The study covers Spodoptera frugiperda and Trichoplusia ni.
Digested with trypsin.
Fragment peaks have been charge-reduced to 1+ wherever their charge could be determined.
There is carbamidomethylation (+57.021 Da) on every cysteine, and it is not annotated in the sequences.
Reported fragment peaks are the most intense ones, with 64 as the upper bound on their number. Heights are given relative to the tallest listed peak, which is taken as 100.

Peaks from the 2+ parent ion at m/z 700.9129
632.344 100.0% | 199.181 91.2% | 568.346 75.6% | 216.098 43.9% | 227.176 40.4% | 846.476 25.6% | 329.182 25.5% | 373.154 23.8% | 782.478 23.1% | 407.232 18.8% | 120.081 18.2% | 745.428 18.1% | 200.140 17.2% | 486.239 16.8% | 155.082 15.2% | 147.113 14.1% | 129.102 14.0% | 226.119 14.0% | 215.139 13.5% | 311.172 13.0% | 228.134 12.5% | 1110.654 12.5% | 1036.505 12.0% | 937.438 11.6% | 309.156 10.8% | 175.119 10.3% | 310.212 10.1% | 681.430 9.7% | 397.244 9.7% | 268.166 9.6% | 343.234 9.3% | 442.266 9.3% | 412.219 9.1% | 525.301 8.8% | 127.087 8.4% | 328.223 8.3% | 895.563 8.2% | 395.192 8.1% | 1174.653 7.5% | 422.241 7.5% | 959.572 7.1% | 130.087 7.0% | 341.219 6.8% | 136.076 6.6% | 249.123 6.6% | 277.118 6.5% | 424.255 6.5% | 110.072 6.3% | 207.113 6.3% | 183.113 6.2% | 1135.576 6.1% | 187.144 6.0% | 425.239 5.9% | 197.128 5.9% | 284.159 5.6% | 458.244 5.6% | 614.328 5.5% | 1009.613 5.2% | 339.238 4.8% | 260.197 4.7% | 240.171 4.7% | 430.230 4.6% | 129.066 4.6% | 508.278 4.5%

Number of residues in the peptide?
The peptide has 12 residues.

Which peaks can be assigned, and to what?
y1 +K (147.113); y2 +I (260.197); y3 +M(+15.99) (407.232); y5 +PQ (632.344); y6 +L (745.428); y7 +T (846.476); y10 +TNL (1174.653); b2 +LI (227.176); b3 +T (328.223); b4 +N (442.266); y1-H2O (129.102); y1-NH3 (130.087); y3-CH4SO (343.234); y5-CH4SO (568.346); y6-CH4SO (681.430); y7-CH4SO (782.478); y8-CH4SO (895.563); y10-CH4SO (1110.654); b3-H2O (310.212); b4-H2O (424.255); b4-NH3 (425.239); a2 (199.181); internal-ITN-H2O (311.172); internal-ITN (329.182); internal-PQM(+15.99) (373.154); internal-TNLT (430.230); internal-LPQM(+15.99) (486.239)

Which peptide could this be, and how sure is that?
1. LITNLTLPQM(+15.99)IK (almost certain, 99%)

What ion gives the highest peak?
m/z 632.344 is assigned as y5, that is, the last 5 residues (PQMIK), charge 1+.

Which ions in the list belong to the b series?
b2, b3 and b4.